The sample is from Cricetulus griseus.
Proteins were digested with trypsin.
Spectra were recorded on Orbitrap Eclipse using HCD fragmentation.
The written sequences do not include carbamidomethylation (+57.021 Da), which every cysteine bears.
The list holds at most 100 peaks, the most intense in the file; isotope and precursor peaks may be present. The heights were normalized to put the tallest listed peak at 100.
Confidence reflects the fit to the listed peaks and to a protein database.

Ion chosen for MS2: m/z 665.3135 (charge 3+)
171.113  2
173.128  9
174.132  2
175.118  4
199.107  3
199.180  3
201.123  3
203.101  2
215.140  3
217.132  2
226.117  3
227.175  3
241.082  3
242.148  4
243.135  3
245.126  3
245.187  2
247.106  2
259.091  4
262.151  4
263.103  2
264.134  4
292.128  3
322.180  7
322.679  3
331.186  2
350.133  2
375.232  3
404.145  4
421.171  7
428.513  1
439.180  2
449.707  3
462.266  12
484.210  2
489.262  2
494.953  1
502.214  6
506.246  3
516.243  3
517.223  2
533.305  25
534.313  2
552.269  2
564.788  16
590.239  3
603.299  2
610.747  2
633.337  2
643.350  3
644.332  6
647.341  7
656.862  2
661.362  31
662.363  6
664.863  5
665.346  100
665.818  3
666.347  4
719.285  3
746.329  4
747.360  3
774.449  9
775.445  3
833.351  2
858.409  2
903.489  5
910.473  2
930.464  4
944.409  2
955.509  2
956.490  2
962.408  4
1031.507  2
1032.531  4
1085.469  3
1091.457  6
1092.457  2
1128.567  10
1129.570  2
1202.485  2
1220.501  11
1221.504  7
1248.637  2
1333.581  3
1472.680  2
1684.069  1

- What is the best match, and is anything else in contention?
  * DKEEPFSEEEIQASLSR 99%

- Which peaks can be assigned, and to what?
  y(6) 661.362 | y(5) 533.305 | y(4) 462.266 | b(10) 1220.501 | int. SL-CO 173.128 | y(7) 774.449 | y(6)-H2O++ 322.180 | b(10) iso1 1221.504 | y(6)-NH3 644.332 | b(4) 502.214 | y(6) iso1 662.363 | b(9) 1091.457 | y(8) 903.489 | y(1) 175.118 | y(2) 262.151 | int. EE 259.091 | b(8) 962.408 | b(6) 746.329 | y(9) 1032.531 | int. IQ 242.148 | b(11) 1333.581 | int. PFSEEE 719.285 | int. SL 201.123 | y(2)-NH3 245.126 | b(2)-H2O 226.117 | y(3) 375.232 | y(6)-H2O++ iso1 322.679 | int. EE-H2O 241.082 | y(6)-H2O 643.350 | int. EI 243.135 | int. EI-CO 215.140 | b(10)++ 610.747 | b(4)-H2O 484.210 | b(9) iso1 1092.457 | y(6)++ 331.186 | y(5) iso1 534.313 | b(10)-H2O 1202.485 | b(8)-H2O 944.409 | int. SL-CO iso1 174.132

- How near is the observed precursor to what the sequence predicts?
  Theoretical m/z = 665.3165, thus error = -4.5 ppm.

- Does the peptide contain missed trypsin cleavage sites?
  After K2; 1 in total.

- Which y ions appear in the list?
  y1, y2, y3, y4, y5, y6, y7, y8 and y9.